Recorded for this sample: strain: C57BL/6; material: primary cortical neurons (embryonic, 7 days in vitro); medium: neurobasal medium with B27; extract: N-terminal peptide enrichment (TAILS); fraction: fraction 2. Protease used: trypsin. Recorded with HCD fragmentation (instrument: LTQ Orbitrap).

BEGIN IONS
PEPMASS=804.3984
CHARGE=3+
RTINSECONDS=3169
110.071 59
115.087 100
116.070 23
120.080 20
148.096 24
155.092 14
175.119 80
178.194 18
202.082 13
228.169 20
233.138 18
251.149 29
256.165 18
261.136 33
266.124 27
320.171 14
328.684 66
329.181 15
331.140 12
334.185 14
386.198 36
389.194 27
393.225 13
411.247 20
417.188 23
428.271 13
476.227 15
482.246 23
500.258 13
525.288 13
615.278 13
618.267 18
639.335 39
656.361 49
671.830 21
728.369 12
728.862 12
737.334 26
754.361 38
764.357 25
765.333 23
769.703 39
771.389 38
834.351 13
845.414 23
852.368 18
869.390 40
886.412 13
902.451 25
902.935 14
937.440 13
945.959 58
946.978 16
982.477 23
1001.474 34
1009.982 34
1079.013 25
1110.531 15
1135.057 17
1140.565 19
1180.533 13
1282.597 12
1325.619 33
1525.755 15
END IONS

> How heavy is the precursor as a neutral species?
Subtract 1.00728 from the m/z and multiply the result by 3: 2410.173 Da.

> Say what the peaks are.
175.12  y1+ +R
428.27  y3+ +PR
656.36  y5+ +NN
328.68  y5++
771.39  y6+ +D
386.20  y6++
886.41  y7+ +D
500.26  y8++ +I
671.83  y12++
728.37  y13++ +L
845.41  y15++ +FS
902.45  y16++ +N
945.96  y17++ +S
1009.98  y18++ +Q
1135.06  y20++ +LH
256.17  b2+ +[Dimethyl]-NL
393.23  b3+ +H
1525.76  b14+
411.25  y3-NH3+
525.29  y4-NH3+
639.34  y5-NH3+
320.17  y5-NH3++
754.36  y6-NH3+
869.39  y7-NH3+
982.48  y8-NH3+
1110.53  y9-NH3+
1325.62  y12-NH3+
937.44  y17-NH3++
1001.47  y18-NH3++
115.09  a1+
228.17  a2+
202.08  int(SN)
251.15  int(LH)
266.12  int(HQ)
329.18  int(LSGA)
482.25  int(NNPR)
110.07  immonium H
120.08  immonium F

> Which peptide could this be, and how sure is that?
[Dimethyl]-NLHQSNFSLSGAQIDDNNPRR
Conf.: probable

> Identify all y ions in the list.
y1, y3, y5, y6, y7, y8, y12, y13, y15, y16, y17, y18 and y20.

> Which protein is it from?
Dihydropyrimidinase-related protein 1 (Crmp1, P97427), residues 533 to 553.

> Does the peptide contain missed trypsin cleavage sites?
1, on the C-terminal side of R20.

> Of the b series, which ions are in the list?
b2, b3 and b14.